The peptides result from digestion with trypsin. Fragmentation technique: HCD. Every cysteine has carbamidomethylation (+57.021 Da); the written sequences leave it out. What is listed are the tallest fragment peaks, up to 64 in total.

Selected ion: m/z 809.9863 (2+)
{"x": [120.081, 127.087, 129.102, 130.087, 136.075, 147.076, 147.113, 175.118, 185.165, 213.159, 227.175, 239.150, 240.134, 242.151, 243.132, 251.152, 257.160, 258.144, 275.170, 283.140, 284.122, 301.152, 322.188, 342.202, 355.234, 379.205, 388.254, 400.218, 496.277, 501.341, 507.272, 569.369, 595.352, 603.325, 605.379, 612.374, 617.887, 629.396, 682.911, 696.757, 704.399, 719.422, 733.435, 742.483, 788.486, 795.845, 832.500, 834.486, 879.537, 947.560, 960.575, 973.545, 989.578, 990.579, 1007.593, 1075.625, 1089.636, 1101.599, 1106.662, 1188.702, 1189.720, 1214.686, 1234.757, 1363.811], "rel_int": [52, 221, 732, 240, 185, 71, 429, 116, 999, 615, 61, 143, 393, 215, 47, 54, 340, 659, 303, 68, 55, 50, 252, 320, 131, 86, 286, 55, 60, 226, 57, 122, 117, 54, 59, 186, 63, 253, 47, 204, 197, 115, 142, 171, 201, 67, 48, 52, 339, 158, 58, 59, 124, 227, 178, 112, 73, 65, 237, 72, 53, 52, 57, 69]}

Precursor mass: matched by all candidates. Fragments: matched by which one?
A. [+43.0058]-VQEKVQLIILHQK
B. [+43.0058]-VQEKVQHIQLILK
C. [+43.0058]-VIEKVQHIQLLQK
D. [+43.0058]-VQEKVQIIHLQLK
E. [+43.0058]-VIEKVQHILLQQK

(C)

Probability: 0.99
Assigned peaks: y1-H2O at 129.102; y1-NH3 at 130.087; y1 at 147.113; y2-H2O at 257.160; y2-NH3 at 258.144; y2 at 275.170; int(IQL) at 355.234; int(QHI) at 379.205; y3 at 388.254; b4-NH3 at 496.277; y4 at 501.341; b5-NH3 at 595.352; b5 at 612.374; y10++ at 617.887; y5 at 629.396; y6 at 742.483; y7 at 879.537; b8-NH3 at 973.545; b8 at 990.579; y8 at 1007.593; y9-NH3 at 1089.636; b9-NH3 at 1101.599; y9 at 1106.662; b10-NH3 at 1214.686; y10 at 1234.757; y11 at 1363.811